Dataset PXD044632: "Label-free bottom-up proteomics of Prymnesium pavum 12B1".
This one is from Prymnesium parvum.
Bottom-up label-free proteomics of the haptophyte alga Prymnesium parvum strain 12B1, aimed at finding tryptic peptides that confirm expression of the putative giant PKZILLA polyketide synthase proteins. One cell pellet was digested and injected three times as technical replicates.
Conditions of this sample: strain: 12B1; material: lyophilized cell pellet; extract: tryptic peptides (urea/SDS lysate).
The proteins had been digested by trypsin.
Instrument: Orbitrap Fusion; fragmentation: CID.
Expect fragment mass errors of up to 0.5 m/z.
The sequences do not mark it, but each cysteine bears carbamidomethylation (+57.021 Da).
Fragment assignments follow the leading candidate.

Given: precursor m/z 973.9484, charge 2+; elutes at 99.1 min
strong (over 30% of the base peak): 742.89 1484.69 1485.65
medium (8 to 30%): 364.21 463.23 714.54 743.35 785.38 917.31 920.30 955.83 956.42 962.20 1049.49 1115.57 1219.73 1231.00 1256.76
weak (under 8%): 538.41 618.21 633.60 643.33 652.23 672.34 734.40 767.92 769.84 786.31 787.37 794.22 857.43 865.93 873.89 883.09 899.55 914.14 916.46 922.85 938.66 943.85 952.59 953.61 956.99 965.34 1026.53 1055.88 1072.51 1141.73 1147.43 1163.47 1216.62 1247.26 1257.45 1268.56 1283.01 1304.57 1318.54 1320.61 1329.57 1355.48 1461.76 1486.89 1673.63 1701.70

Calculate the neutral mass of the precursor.
1945.882 Da, i.e. (m/z − 1.00728) × 2.

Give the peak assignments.
364.21	b3
463.23	b4
643.33	y5
714.54	y6
742.89	y14^2
785.38	y7
786.31	y7 iso1
873.89	y16^2
952.59	y9-NH3
1026.53	y10
1049.49	b10
1141.73	y11
1256.76	y12
1304.57	b13
1484.69	y14
1485.65	y14 iso1
1701.70	b16

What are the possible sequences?
EAYVPMDDGALAAYYAAR (prob. 99%)

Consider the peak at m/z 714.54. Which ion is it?
Assignment for m/z 714.54: y6, i.e. the last 6 residues (AYYAAR), charge 1+.

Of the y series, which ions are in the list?
y5, y6, y7, y10, y11, y12, y14 and y16.

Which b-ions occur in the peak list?
b3, b4, b10, b13 and b16.

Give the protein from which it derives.
Nitroreductase domain-containing protein (AB1Y20_016430, A0AB34IF60), residues 217 to 234.